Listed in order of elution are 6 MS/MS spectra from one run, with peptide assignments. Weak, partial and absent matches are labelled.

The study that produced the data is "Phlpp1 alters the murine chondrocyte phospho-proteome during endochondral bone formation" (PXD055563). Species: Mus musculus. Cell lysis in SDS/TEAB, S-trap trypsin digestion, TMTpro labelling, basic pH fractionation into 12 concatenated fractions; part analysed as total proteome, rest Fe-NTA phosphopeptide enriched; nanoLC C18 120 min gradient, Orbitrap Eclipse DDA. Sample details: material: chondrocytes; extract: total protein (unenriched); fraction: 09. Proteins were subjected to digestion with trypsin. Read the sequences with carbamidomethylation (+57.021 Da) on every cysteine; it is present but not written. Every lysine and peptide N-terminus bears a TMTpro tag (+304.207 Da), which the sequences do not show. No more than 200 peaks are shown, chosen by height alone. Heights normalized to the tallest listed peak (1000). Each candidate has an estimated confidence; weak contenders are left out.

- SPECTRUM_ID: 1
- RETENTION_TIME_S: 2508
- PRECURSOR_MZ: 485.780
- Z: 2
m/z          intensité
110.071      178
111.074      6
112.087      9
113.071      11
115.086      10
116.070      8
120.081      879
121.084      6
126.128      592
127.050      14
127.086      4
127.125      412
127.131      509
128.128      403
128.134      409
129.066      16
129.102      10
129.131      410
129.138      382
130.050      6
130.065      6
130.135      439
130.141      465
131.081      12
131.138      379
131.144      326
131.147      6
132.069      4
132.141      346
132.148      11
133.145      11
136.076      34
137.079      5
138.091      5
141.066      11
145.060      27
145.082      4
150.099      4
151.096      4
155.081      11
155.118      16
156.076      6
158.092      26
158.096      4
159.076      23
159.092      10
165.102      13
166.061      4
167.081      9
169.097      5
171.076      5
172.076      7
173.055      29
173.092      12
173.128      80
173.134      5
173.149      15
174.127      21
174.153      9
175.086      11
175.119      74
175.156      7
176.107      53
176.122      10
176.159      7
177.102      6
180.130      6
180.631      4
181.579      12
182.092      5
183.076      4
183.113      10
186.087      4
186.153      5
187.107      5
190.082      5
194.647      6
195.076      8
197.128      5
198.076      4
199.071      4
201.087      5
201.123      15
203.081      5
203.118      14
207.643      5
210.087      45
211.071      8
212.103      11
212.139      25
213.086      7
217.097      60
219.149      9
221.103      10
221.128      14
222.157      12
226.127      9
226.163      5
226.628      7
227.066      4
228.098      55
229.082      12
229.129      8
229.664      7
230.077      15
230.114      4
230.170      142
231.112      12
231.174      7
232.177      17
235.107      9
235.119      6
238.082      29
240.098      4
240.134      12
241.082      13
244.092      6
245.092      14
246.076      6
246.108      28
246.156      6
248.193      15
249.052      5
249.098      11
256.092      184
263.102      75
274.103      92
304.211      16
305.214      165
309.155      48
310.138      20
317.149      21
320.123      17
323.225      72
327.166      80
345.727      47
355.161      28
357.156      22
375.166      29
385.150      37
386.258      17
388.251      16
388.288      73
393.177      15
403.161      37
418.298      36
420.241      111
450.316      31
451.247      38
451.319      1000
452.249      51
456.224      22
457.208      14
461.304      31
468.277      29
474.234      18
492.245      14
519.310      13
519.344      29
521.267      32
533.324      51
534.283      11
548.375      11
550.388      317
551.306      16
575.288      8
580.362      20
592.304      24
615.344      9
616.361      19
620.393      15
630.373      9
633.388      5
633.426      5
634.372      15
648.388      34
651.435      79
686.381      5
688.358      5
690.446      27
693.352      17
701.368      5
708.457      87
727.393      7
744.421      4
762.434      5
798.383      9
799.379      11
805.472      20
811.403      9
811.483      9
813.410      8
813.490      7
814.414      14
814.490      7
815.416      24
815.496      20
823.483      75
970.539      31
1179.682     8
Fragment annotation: none
First choice: unassigned
Neutral mass: 969.545 Da

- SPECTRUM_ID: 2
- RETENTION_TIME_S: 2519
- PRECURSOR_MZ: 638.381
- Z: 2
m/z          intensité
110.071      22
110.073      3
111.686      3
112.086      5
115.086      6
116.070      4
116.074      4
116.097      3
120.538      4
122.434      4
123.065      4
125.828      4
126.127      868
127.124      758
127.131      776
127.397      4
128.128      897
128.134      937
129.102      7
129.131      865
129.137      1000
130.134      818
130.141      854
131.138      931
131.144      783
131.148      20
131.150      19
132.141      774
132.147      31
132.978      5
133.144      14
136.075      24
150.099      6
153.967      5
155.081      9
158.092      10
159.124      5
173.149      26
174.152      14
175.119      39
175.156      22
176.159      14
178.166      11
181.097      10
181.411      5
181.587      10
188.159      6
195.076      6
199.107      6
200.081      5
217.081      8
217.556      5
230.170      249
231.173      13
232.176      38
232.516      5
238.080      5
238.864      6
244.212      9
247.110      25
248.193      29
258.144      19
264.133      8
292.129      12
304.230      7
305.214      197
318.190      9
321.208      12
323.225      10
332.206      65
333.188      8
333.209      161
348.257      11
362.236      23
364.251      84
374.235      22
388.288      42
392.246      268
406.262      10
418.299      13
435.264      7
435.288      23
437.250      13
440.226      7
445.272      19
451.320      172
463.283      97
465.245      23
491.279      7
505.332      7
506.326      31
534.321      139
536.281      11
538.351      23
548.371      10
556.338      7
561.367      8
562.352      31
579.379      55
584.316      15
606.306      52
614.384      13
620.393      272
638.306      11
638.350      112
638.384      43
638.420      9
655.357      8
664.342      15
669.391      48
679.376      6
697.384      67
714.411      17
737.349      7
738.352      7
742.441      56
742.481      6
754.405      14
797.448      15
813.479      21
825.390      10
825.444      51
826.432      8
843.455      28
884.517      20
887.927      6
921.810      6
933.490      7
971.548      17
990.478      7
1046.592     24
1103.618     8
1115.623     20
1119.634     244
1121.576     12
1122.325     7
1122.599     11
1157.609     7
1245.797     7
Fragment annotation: none
First choice: not identified
Neutral mass: 1274.747 Da

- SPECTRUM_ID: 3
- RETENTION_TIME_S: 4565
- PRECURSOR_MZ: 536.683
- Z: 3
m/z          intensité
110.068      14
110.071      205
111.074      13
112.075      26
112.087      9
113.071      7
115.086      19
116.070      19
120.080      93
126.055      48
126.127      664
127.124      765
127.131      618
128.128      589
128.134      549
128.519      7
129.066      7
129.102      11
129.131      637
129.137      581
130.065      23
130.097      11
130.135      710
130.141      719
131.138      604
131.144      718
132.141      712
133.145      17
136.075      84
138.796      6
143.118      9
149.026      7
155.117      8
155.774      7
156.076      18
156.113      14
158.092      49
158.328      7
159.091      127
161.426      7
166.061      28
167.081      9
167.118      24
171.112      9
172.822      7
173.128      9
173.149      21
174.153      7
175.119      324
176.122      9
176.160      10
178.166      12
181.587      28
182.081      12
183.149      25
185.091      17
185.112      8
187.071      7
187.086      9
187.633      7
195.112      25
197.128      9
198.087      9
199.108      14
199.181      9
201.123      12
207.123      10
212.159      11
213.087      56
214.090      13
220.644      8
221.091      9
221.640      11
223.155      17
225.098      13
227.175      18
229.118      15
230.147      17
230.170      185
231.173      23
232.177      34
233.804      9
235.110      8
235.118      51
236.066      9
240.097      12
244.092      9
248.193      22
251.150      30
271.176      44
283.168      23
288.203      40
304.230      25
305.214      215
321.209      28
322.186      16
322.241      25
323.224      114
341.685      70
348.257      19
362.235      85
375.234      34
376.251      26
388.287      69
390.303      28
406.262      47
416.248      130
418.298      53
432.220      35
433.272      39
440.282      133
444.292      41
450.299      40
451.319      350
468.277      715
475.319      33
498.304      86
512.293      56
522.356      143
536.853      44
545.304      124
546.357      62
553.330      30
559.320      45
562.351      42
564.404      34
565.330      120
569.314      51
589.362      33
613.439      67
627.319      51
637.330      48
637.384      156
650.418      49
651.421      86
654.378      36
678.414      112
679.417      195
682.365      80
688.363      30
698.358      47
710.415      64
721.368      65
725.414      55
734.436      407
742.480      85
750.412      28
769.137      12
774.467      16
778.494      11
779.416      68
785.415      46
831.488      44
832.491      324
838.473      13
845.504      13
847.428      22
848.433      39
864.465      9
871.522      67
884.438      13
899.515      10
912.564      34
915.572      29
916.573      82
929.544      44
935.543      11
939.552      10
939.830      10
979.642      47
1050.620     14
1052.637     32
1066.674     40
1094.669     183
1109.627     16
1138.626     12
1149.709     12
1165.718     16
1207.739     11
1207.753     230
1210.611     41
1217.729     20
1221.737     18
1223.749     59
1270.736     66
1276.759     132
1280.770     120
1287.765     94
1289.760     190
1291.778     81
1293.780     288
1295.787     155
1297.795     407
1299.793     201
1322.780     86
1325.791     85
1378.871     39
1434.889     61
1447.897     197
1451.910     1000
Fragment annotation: 175.119 (y1), 288.203 (y2), 613.439 (y5), 742.480 (y6), 871.522 (y7), 498.304 (b3++), 1094.669 (b4), 1207.753 (b5), 158.092 (y1-NH3), 271.176 (y2-NH3), 1066.674 (a4), 112.087 (imm(R-NH3)), 305.214 (cleaved tag), 126.127 (reporter), 127.124 (reporter), 127.131 (reporter), 128.128 (reporter), 128.134 (reporter), 129.131 (reporter), 129.137 (reporter), 130.135 (reporter), 130.141 (reporter), 131.138 (reporter), 131.144 (reporter), 132.141 (reporter), 133.145 (reporter), 176.122 (y1 isotope)
First choice: KEEVLILR
Probability: 90%
Matched intensity: 47%
Neutral mass: 1607.027 Da
Order not fixed by the main ion series: none

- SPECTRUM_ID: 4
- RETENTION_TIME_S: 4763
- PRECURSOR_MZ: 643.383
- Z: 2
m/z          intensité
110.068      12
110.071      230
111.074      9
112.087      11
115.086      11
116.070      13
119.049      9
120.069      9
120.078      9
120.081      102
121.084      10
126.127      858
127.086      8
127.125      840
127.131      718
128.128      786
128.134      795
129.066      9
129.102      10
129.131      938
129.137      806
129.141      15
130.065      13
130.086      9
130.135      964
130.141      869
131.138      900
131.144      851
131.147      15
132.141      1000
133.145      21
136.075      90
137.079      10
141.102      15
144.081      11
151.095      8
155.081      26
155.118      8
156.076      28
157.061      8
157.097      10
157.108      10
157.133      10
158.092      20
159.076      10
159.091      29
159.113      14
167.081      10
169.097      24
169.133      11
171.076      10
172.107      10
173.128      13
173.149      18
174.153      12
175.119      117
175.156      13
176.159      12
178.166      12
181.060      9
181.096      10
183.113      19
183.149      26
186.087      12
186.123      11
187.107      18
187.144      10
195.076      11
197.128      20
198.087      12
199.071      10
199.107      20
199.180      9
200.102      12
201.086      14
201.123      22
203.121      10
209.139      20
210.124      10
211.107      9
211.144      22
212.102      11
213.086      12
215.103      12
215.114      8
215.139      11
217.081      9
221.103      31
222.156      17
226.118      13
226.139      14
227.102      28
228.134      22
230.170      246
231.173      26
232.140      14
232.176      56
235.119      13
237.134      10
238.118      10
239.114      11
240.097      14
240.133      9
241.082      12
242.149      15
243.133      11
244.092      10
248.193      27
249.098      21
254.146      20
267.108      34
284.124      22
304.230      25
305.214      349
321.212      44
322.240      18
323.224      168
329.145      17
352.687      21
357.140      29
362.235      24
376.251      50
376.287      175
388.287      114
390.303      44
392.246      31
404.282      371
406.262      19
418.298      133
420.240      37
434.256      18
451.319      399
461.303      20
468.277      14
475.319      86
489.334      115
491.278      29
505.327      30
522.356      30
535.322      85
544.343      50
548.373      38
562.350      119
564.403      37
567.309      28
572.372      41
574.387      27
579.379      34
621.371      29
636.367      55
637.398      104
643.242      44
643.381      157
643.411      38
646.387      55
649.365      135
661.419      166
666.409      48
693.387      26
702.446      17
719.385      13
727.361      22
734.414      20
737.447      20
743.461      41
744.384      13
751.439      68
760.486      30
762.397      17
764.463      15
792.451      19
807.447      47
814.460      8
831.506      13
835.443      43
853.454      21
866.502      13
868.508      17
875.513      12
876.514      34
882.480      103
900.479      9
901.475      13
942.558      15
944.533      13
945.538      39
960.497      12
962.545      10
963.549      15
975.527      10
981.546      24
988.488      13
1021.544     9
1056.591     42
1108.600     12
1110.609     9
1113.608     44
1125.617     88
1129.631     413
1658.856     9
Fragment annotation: none
First choice: no peptide assigned
Neutral mass: 1284.751 Da

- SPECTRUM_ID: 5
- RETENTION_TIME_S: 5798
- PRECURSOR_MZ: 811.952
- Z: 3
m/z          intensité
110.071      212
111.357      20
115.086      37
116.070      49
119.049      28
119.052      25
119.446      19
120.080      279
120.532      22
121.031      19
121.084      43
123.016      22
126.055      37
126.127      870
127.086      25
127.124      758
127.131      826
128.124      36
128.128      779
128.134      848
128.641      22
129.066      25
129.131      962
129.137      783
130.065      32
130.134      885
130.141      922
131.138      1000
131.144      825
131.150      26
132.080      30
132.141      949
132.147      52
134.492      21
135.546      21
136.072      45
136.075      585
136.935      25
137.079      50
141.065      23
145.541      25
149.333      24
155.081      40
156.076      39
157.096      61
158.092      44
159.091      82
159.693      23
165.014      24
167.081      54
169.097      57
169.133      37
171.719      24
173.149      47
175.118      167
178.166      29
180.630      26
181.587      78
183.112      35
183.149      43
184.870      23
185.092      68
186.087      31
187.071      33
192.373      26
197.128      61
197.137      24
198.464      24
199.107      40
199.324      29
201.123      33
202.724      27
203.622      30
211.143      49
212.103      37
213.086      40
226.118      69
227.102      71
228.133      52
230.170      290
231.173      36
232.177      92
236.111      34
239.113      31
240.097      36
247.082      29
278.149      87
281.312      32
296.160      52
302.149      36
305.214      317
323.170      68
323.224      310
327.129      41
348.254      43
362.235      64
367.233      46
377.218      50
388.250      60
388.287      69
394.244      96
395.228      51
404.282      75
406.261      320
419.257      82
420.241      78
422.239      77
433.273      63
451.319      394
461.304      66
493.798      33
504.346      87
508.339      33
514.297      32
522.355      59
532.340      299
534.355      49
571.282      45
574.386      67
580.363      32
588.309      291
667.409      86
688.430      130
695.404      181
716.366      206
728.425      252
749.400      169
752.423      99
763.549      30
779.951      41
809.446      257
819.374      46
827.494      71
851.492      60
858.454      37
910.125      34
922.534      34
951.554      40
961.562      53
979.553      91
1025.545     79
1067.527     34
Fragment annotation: none
First choice: unknown
Neutral mass: 2432.834 Da

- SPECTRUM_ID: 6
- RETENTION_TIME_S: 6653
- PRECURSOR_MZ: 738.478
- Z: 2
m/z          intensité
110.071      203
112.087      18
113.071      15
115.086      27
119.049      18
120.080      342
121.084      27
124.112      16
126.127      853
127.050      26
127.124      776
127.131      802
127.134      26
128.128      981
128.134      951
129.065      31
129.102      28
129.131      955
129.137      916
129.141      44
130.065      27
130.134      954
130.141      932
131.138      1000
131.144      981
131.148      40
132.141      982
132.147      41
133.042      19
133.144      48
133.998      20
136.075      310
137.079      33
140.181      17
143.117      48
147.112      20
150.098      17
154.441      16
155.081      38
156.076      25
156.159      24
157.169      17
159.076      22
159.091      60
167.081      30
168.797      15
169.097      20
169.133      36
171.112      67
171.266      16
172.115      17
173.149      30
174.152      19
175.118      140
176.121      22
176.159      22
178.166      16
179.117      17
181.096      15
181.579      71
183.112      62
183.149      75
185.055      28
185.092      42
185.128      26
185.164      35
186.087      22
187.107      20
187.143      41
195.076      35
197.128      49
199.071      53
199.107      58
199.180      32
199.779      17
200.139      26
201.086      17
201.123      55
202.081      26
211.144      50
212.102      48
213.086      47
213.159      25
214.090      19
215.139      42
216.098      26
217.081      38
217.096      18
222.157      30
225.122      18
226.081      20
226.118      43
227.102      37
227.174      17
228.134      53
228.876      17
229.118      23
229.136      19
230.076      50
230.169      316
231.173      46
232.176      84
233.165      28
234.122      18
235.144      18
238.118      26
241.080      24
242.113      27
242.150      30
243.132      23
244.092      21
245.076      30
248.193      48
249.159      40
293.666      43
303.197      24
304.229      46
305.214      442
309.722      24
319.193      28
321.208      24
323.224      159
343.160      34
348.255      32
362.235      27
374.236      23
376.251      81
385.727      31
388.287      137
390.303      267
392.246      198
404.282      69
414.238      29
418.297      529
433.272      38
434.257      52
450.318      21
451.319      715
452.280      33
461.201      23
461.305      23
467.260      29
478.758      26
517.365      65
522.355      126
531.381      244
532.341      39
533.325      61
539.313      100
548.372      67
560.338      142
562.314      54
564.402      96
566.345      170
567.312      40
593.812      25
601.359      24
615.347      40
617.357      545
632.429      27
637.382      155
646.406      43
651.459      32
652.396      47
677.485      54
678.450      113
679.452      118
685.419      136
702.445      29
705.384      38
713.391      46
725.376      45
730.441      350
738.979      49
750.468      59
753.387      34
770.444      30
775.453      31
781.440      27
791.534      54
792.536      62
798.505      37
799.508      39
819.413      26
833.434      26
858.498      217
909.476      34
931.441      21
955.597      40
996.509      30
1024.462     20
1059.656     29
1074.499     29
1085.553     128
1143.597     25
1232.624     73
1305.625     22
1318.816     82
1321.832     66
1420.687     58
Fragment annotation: 451.319 (y1), 522.355 (y2), 685.419 (y3), 798.505 (y4), 418.297 (b1), 531.381 (b2), 678.450 (b3), 791.534 (b4), 390.303 (a1), 120.080 (imm(F)), 136.075 (imm(Y)), 305.214 (cleaved tag), 126.127 (reporter), 127.124 (reporter), 127.131 (reporter), 127.134 (reporter), 128.128 (reporter), 128.134 (reporter), 129.131 (reporter), 129.137 (reporter), 129.141 (reporter), 130.134 (reporter), 130.141 (reporter), 131.138 (reporter), 131.144 (reporter), 131.148 (reporter), 132.141 (reporter), 132.147 (reporter), 133.144 (reporter), 121.084 (imm(F) isotope), 137.079 (imm(Y) isotope), 799.508 (y4 isotope)
First choice: ILFIYAK
Probability: 70%
Competing matches: something else (30%)
Neutral mass: 1474.941 Da